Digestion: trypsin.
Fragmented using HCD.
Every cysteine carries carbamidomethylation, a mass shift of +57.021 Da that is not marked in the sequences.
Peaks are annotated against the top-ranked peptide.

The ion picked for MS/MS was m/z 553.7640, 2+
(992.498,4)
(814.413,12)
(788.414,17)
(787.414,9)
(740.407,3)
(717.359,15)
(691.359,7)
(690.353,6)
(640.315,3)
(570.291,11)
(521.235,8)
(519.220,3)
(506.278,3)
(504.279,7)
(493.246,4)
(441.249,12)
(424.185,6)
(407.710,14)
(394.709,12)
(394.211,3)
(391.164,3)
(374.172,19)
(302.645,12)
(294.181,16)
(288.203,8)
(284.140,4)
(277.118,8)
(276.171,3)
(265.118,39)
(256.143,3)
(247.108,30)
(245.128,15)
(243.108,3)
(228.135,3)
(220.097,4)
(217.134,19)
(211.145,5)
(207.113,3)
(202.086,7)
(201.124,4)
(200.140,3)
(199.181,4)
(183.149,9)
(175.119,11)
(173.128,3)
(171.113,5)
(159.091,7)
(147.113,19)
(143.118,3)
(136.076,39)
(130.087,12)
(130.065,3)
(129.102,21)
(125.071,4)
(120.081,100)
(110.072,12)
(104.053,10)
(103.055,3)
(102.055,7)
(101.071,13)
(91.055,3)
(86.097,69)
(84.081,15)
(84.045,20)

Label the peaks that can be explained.
84.045 E-H2O immonium; 84.081 K-NH3 immonium; 102.055 a1; 120.081 F immonium; 129.102 y1-H2O; 130.087 y1-NH3; 136.076 Y immonium; 147.113 y1; 265.118 a2; 276.171 y2-H2O; 294.181 y2; 374.172 internal-PFE; 407.710 y6++; 424.185 internal-FEF; 441.249 y3; 519.220 b4-H2O; 521.235 internal-PFEF; 570.291 y4; 717.359 y5; 814.413 y6

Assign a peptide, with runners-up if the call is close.
1. EYPFEFFK	99%

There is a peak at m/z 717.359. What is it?
At m/z 717.359 the ion is y5, which denotes the last 5 residues (FEFFK), charge 1+.

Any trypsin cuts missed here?
There are none.

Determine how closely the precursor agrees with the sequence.
Expected m/z 553.7633; deviation +1.3 ppm.

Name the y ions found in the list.
y1, y2, y3, y4, y5 and y6.